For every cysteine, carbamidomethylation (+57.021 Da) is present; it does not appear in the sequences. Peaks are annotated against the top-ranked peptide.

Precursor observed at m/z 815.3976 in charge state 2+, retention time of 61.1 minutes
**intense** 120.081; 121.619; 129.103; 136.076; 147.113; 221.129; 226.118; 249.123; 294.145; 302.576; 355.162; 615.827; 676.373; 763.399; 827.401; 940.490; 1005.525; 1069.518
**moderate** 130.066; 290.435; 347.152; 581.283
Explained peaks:
| m/z | ion |
|---|---|
| 147.113 | y1 |
| 294.145 | y2 |
| 827.401 | y7 |
| 940.490 | y8 |
| 1069.518 | y9 |
| 249.123 | b2 |
| 129.103 | y1-H2O |
| 676.373 | y6-CH4SO |
| 763.399 | y7-CH4SO |
| 1005.525 | y9-CH4SO |
| 221.129 | a2 |
| 355.162 | internal PQE |
| 120.081 | immonium F |
Call: TFSPQEISSM(ox)VLM(ox)K
Match probability: 90%
Other possibilities: -
Modified residues: oxidation on M10 and oxidation on M13 | Chemical formula: C70H116N16O24S2 | Monoisotopic mass: 1628.7790 Da | Share of listed intensity explained: 64% | From protein: Endoplasmic reticulum chaperone BIP (ASPBRDRAFT_42852, A0A1L9UIM5) | Protein's organism: Aspergillus brasiliensis | Order not fixed by the main ion series: T1-F2, S3-Q5, S8-L12

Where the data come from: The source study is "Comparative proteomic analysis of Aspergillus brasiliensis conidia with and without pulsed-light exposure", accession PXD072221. Species of origin: Aspergillus brasiliensis CBS 101740. Conditions of this sample: strain: CBS 101740; material: conidia; treatment: untreated control; dose: 0 J/cm2. Proteins were subjected to digestion with trypsin. The measurements were made on Q Exactive HF.